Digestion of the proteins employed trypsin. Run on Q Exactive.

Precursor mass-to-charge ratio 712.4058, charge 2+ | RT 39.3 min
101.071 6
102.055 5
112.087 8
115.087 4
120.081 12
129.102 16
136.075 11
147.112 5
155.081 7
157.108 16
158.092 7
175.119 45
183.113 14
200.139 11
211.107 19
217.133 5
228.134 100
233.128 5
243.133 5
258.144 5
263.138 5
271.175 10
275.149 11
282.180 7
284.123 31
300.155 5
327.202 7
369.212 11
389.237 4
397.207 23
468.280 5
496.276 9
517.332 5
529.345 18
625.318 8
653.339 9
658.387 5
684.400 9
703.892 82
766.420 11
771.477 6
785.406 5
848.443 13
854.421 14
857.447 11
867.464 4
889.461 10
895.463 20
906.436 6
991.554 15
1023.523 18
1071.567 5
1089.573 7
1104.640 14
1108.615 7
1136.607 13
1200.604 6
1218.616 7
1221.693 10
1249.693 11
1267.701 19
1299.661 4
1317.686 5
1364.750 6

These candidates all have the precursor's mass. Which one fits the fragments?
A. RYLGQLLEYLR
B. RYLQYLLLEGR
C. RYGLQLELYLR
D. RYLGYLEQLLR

Option D.

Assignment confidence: 99%
Marked peaks: 175.119 y1+, 529.345 y4+, 658.387 y5+, 771.477 y6+, 991.554 y8+, 496.276 y8++, 1104.640 y9+, 1267.701 y10+, 653.339 b5+, 766.420 b6+, 895.463 b7+, 1023.523 b8+, 1136.607 b9+, 1249.693 b10+, 157.108 y1-H2O+, 158.092 y1-NH3+, 271.175 y2-NH3+, 867.464 a7+, 1108.615 a9+, 1221.693 a10+, 703.892 parent-NH3++, 101.071 imm(Q), 102.055 imm(E), 112.087 imm(R-NH3), 136.075 imm(Y)